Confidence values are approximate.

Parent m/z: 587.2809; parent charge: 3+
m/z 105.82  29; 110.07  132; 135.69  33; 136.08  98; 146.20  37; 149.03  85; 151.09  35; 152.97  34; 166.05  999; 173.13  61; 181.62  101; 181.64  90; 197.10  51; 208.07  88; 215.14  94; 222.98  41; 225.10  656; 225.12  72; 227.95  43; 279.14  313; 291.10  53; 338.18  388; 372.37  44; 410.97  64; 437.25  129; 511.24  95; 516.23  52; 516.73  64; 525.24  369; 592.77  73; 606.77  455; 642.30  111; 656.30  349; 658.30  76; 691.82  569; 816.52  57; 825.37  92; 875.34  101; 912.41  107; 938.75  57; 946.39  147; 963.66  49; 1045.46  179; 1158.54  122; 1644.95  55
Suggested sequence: SHIVTGDDSHYVAVIM[+15.9949]
Confidence in the match: firm
Other possibilities: none close
Molecular formula: C76H118N20O26S
Calculated monoisotopic mass: 1758.8247 Da
Mass error: -2.2 ppm
Share of listed intensity explained: 72%
Bonds covered: 11 of 15
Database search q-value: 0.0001
Cleavage: one end was not made by the enzyme
Interpreted peaks:
m/z 105.82  29 = unassigned; 110.07  132 = H immonium; 135.69  33 = unassigned; 136.08  98 = Y immonium; 146.20  37 = unassigned; 149.03  85 = unassigned; 151.09  35 = unassigned; 152.97  34 = unassigned; 166.05  999 = y1; 173.13  61 = unassigned; 181.62  101 = unassigned; 181.64  90 = unassigned; 197.10  51 = a2; 208.07  88 = unassigned; 215.14  94 = y2-CH4SO; 222.98  41 = unassigned; 225.10  656 = b2; 225.12  72 = unassigned; 227.95  43 = unassigned; 279.14  313 = y2; 291.10  53 = unassigned; 338.18  388 = b3; 372.37  44 = unassigned; 410.97  64 = unassigned; 437.25  129 = b4; 511.24  95 = unassigned; 516.23  52 = b10-H2O++; 516.73  64 = b10-H2O++ isotope; 525.24  369 = b10++; 592.77  73 = unassigned; 606.77  455 = b11++; 642.30  111 = unassigned; 656.30  349 = b12++; 658.30  76 = unassigned; 691.82  569 = b13++; 816.52  57 = unassigned; 825.37  92 = b8; 875.34  101 = unassigned; 912.41  107 = b9; 938.75  57 = unassigned; 946.39  147 = unassigned; 963.66  49 = unassigned; 1045.46  179 = unassigned; 1158.54  122 = y11-CH4SO; 1644.95  55 = unassigned

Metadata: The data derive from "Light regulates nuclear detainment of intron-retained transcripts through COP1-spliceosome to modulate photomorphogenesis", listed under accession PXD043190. The sample was obtained from Arabidopsis thaliana. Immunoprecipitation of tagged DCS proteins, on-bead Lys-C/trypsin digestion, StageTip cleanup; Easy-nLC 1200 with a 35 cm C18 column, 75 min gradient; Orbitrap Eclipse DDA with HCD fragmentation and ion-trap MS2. Conditions of this sample: genotype: DCS1 overexpression (YFP tag); treatment: immunoprecipitation bait DCS1 (YFP tag). The enzyme used for digestion was trypsin. Fragmentation mode: HCD.